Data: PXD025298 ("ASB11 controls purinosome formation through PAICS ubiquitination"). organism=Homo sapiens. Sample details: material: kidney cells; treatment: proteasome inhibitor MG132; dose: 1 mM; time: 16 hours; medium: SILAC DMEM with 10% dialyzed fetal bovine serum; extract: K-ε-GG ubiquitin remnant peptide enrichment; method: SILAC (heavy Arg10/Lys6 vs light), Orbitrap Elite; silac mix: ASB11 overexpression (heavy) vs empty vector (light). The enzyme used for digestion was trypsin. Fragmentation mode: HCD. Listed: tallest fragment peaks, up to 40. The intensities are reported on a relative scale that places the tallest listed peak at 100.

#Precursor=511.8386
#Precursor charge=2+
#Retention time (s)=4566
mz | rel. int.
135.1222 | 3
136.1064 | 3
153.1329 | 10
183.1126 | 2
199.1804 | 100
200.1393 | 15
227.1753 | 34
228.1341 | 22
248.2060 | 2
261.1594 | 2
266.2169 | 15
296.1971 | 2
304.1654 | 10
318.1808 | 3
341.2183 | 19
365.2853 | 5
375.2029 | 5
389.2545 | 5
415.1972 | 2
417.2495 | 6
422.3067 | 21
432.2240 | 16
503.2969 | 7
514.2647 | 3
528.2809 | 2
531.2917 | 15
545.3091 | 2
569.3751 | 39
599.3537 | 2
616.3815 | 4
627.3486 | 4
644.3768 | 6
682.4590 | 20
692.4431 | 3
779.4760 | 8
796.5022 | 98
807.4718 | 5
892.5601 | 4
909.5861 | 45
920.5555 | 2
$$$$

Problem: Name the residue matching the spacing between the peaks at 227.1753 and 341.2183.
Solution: Gap 114.0430: asparagine (N), residue mass 114.0429.

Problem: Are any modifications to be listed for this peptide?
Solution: Yes, as follows: a heavy SILAC label on K9.

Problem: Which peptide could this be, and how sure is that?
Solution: ILNIFGVIK[+6.0201] (prob. 99%)

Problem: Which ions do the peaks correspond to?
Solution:
a2 199.1804
y7 796.5022
y8 909.5861
y5 569.3751
b2 227.1753
internal LN 228.1341
y4 422.3067
y6 682.4590
b3 341.2183
internal NIFG 432.2240
y2 266.2169
internal LN-28 200.1393
y1 153.1329
internal FGV 304.1654
y7-17 779.4760
internal IFGV 417.2495
internal NIF 375.2029
y3 365.2853
y8-17 892.5601
y1-18 135.1222
y1-17 136.1064
internal IFG 318.1808
y2-18 248.2060
internal IF 261.1594

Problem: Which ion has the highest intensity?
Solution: At m/z 199.1804: a2, corresponding to the first 2 residues (IL), charge 1+, minus CO.

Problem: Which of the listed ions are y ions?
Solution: y1, y2, y3, y4, y5, y6, y7 and y8.

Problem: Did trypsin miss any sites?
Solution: The peptide contains none.

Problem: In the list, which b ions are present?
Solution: b2 and b3.